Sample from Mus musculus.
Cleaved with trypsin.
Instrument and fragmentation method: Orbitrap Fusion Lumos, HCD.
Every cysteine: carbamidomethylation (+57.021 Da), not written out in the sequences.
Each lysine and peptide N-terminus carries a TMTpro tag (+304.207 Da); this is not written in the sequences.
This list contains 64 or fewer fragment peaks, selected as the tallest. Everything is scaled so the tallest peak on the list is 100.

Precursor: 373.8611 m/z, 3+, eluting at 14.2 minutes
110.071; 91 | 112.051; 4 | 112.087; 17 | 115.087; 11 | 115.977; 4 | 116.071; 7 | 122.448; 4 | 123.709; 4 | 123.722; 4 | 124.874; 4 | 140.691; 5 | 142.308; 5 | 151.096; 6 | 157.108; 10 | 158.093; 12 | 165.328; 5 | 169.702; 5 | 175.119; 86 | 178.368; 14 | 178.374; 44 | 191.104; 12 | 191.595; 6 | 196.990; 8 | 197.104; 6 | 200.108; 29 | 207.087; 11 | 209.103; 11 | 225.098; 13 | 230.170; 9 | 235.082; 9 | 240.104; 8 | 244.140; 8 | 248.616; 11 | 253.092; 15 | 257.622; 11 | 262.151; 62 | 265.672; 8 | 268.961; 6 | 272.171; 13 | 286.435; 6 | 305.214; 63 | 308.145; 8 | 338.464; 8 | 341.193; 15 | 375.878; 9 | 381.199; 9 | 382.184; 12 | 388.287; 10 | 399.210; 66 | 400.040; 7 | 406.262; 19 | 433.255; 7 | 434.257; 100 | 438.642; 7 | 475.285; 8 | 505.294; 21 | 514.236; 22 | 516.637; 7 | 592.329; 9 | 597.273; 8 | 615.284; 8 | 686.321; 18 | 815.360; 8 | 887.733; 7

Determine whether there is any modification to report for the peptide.
The answer is no.

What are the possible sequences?
EATDHSR
Probability: 99%

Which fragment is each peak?
110.071 (immonium H), 112.087 (immonium R-NH3), 157.108 (y1-H2O), 158.093 (y1-NH3), 175.119 (y1), 191.104 (y3-H2O++), 191.595 (y3-NH3++), 197.104 (int. HS-CO), 200.108 (y3++), 207.087 (int. HS-H2O), 225.098 (int. HS), 244.140 (y2-H2O), 248.616 (y4-H2O++), 253.092 (int. DH), 257.622 (y4++), 262.151 (y2), 305.214 (whole tag), 308.145 (y5++), 381.199 (y3-H2O), 382.184 (y3-NH3), 399.210 (y3), 406.262 (a1), 434.257 (b1), 505.294 (b2), 514.236 (y4), 597.273 (y5-H2O), 615.284 (y5), 686.321 (y6)

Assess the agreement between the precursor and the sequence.
Error in ppm: -2.3 (calculated m/z 373.8620).